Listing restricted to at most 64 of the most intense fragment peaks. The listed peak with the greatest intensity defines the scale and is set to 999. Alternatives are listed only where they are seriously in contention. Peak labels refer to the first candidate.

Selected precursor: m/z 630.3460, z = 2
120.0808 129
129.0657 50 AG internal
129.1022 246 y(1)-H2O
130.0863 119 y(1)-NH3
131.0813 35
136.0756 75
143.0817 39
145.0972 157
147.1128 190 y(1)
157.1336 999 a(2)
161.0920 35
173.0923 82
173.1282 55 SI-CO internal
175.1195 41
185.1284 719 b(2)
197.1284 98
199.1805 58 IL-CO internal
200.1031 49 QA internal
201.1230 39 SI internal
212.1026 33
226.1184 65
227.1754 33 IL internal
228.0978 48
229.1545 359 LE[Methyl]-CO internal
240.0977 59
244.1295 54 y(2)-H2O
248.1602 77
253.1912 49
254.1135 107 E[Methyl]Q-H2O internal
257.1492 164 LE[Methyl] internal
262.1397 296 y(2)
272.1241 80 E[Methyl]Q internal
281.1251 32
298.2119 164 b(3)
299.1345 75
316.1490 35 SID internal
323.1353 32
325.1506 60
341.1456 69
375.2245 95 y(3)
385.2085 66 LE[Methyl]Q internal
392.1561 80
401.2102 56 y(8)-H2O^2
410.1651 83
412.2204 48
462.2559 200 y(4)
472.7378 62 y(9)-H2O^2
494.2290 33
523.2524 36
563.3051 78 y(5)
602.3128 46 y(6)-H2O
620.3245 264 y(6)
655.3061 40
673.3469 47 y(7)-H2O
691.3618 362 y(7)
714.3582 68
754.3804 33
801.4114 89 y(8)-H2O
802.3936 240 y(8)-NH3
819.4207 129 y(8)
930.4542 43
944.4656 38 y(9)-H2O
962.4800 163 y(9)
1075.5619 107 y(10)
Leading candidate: AILE[Methyl]QAGTSIDK
Conf.: 90%
Chemical formula: C54H94N14O20
Calculated mass: 1258.6769 Da
Precursor mass error: +0.4 ppm
Matched intensity: 77%
Bond coverage: 10 of 11
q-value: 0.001
Source protein: Endoribonuclease L-PSP, putative (TDE_2069, Q73KZ8)
Position in protein: 59-70
Organism: Treponema denticola
Neutral mass: 1258.677 Da
Stretches of unproven order: A1-I2

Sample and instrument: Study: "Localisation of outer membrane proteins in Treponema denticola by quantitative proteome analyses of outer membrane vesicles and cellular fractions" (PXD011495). Species: Treponema denticola ATCC 35405. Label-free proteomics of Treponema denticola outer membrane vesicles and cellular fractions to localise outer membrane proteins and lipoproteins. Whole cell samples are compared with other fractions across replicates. Sample conditions: strain: ATCC 35405. Proteolysis: trypsin. Run on Q Exactive.